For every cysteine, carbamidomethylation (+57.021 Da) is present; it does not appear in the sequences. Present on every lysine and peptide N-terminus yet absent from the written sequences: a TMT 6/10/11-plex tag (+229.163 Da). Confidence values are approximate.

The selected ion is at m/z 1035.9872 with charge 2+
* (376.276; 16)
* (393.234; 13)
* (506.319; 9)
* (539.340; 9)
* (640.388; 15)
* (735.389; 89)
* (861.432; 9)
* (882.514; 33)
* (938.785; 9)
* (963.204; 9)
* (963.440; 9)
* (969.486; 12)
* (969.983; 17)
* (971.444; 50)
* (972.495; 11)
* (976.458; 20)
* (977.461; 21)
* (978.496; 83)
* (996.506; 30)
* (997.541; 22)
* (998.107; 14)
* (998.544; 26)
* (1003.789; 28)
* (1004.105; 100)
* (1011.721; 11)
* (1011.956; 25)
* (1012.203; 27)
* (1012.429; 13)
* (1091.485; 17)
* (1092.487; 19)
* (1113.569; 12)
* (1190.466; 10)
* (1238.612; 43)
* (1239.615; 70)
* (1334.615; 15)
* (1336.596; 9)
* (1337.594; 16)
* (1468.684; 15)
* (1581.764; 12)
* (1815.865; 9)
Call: YINDGS[Phospho]DDLETYK
Conf.: 99%
Monoisotopic mass: 2069.9600 Da | Precursor mass error: -0.1 ppm | Explained intensity: 38% | Backbone bonds with an ion: 8 of 12 | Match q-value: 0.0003 | Organism: Plasmodium falciparum | Observed mass: 2069.960 Da | Stretches of unproven order: N3-D4, G5-D7, L9-E10
Peak annotations: y1 at 376.276, y2 at 539.340, y3 at 640.388, y5 at 882.514, y6 at 997.541, y9 at 1336.596, b1 at 393.234, b2 at 506.319, b4 at 735.389, y9-H3PO4 at 1238.612, b6-H3PO4 at 861.432, b7-H3PO4 at 976.458, b8-H3PO4 at 1091.485, b7-H3PO4 M+1 at 977.461, y6 M+1 at 998.544, b8-H3PO4 M+1 at 1092.487

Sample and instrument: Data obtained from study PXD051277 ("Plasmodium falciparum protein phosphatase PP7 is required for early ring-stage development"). The sample comes from Plasmodium falciparum 3D7. Saponin-lysed schizont pellets, urea lysis, LysC/trypsin digestion, TMT10plex labelling and pooling, SMOAC (TiO2 then Fe-NTA) phosphopeptide enrichment, basic reversed-phase fractionation; Orbitrap Eclipse with HCD MS2 or SPS-MS3 acquisition. The sample: strain: 3D7 DiCre PP7-HA:loxP; material: schizonts (saponin-lysed parasite pellet); medium: RPMI 1640 with Albumax II in human erythrocytes; extract: SMOAC phosphopeptide enrichment, basic reversed-phase fractionation; tmt channels: vehicle (DMSO) vs rapamycin-induced PP7 disruption, 5 each; fraction: fraction 4. Proteolysis was carried out with trypsin. Precursors were fragmented using CID; instrument: Orbitrap Eclipse.